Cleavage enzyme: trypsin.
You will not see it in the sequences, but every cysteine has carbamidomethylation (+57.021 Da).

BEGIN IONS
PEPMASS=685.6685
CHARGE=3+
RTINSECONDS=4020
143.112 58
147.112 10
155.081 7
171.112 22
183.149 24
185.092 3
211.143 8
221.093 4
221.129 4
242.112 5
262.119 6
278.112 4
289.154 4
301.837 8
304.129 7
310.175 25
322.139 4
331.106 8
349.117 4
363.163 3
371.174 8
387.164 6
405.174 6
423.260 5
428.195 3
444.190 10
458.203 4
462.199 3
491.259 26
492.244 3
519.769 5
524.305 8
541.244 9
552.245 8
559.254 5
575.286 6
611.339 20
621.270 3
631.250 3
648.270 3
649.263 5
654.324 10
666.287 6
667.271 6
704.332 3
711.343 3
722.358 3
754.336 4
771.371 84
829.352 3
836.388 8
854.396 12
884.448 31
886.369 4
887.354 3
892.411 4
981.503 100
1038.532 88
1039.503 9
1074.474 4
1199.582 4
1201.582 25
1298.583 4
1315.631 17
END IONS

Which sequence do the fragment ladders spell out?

The precursor ion at m/z 685.6685 carries charge 3+, so its neutral mass is 2053.984 Da.

y series, C-terminal end first, starting from the mass of water plus a proton (19.018):
y1 147.112: +128.094 = K
y2 310.175: +163.063 = Y
y3 423.260: +113.085 = L/I
y4 524.305: +101.045 = T
y5 611.339: +87.034 = S
y6 771.371: +160.032 = C(+57.02)
y7 884.448: +113.077 = L/I
y8 981.503: +97.055 = P
y9 1038.532: +57.029 = G
y10 1201.582: +163.050 = Y
y11 1315.631: +114.049 = N
From the end of the y ladder to the whole peptide (MH+): 739.36 = an open gap

b ladder, read from the N-terminal end, beginning with a proton (1.007):
b2 171.112: +170.105 = maybe A + V, or G + L/I; order not shown
b 492.244: +321.132 = an open gap
b 854.396: +362.152 = an open gap
b 1074.474: +220.078 = maybe G + Y; order not shown

b 492.244 plus y 1315.631 differs from the neutral mass plus two protons by 248.12 = maybe F + T; order not shown

Reading, N- to C-terminus: [170.105][321.132][248.12]NYGPLCSTLYK (unresolved stretches are given as masses). L stands for leucine or isoleucine, which have the same mass.

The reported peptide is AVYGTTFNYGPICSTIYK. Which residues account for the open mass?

- AV: calculated 170.106, observed 170.105
- YGT: calculated 321.132, observed 321.132
- TF: calculated 248.116, observed 248.12
The peptide's calculated mass is 2053.982 Da.

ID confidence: 99%
Ions assigned: 147.112 y1 | 155.081 internal GP | 171.112 b2 | 183.149 internal PI-28 | 211.143 internal PI | 221.093 internal YG | 262.119 internal FN | 278.112 internal NY | 304.129 internal YGT-18 | 310.175 y2 | 322.139 internal YGT | 331.106 internal CST-18 | 349.117 internal CST | 363.163 internal TFN | 371.174 internal PIC | 423.260 y3 | 428.195 internal GPIC | 458.203 internal PICS | 462.199 internal ICST | 491.259 y8^2 | 492.244 b5 | 519.769 y9^2 | 524.305 y4 | 559.254 internal PICST | 575.286 b6-18 | 611.339 y5 | 722.358 b7-18 | 754.336 y6-17 | 771.371 y6 | 836.388 b8-18 | 854.396 b8 | 884.448 y7 | 981.503 y8 | 1038.532 y9 | 1074.474 b10 | 1201.582 y10 | 1315.631 y11